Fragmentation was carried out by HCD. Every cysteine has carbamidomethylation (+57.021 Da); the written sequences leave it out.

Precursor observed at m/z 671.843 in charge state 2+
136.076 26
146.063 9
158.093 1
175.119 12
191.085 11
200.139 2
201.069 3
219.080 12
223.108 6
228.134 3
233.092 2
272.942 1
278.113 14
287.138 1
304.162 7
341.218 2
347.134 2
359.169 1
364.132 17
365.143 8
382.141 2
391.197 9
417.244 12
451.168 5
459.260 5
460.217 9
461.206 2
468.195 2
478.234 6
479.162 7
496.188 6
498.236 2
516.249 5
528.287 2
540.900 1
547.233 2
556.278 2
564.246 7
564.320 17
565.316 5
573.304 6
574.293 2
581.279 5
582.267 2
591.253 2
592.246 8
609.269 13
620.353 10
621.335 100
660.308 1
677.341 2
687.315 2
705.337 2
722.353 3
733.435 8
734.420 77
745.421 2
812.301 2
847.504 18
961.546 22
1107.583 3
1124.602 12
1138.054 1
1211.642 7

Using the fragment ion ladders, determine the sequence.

The precursor ion (m/z 671.843, charge 2+) has a neutral mass of 1341.671 Da.

y series, read from the C-terminus, beginning at water plus a proton (19.018):
y1 175.119: +156.101 = R
y2 304.162: +129.043 = a gap consistent with E
y3 417.244: +113.082 = L/I
y5 621.335: +204.091 = a gap consistent with F + G
y6 734.420: +113.085 = L/I
y7 847.504: +113.084 = L/I
y8 961.546: +114.042 = N
y9 1124.602: +163.056 = Y
y10 1211.642: +87.040 = S
Remainder from the last y ion to MH+: 131.04 = M

For the b series, read from the N-terminus and start from a proton (1.007):
b2 219.080: +218.073 = a gap consistent with A + M(+15.99), or M + S
b3 382.141: +163.061 = Y
b4 496.188: +114.047 = N
b5 609.269: +113.081 = L/I
b6 722.353: +113.084 = L/I

Reading, N- to C-terminus: MSYNLL{204.091}L{129.043}R (unresolved stretches are given as masses). Read L as L or I.

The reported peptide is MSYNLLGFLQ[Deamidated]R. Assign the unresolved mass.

Gap 204.091 -> GF (204.090)
Gap 129.043 -> Q[Deamidated] (129.043)
The peptide's calculated mass is 1341.675 Da.

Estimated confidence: 99%
Peaks accounted for: 136.08: imm(Y); 158.09: y1-NH3; 175.12: y1; 191.09: a2; 200.14: internal NL-CO; 201.07: b2-H2O; 219.08: b2; 228.13: internal NL; 278.11: internal YN; 287.14: y2-NH3; 304.16: y2; 341.22: internal NLL; 347.13: internal SYN-H2O; 364.13: b3-H2O; 365.14: internal SYN; 382.14: b3; 391.20: internal YNL; 417.24: y3; 468.20: a4; 479.16: b4-NH3; 496.19: b4; 581.28: a5; 592.25: b5-NH3; 609.27: b5; 621.34: y5; 722.35: b6; 734.42: y6; 847.50: y7; 961.55: y8; 1107.58: y9-NH3; 1124.60: y9; 1211.64: y10